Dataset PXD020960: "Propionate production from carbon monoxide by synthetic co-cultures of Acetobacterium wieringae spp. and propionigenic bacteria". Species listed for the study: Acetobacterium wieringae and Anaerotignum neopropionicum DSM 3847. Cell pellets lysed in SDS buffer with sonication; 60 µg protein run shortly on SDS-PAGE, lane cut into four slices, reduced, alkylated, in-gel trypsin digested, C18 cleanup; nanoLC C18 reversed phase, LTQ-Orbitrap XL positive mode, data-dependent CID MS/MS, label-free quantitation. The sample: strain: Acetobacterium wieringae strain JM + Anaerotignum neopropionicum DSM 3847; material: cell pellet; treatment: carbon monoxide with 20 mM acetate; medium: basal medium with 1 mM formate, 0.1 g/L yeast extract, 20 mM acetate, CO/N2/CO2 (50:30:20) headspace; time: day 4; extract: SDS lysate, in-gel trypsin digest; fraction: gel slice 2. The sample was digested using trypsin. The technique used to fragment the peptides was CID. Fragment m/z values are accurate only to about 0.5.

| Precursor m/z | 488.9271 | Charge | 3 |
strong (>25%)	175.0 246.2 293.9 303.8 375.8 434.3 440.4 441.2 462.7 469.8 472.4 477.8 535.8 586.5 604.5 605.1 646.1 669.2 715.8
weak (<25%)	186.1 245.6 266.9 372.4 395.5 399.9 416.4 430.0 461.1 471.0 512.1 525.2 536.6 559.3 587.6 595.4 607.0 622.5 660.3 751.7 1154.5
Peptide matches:
  GAEHFAHEGLLKR: 99%
PTMs: none
Formula: C65H101N21O18
Calculated monoisotopic mass: 1463.7633 Da
Share of listed intensity explained: 42%
Bond coverage: 8 of 12
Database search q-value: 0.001
Protein match: Acetate CoA-transferase YdiF (ydiF, A0A136WE04)
Protein positions: 68-80
Organism: Anaerotignum neopropionicum
Stretches of unproven order: G1-A2, A6-H7, G9-L10, L11-K12
Ion assignments: 175.0 -> y1, 375.8 -> b7++, 395.5 -> b4, 416.4 -> y3, 440.4 -> b8++, 462.7 -> y8++, 535.8 -> y9++, 586.5 -> y5, 587.6 -> y5 M+1, 595.4 -> b6-H2O or y10-H2O++, 604.5 -> y10++, 646.1 -> b12++, 669.2 -> y11++, 715.8 -> y6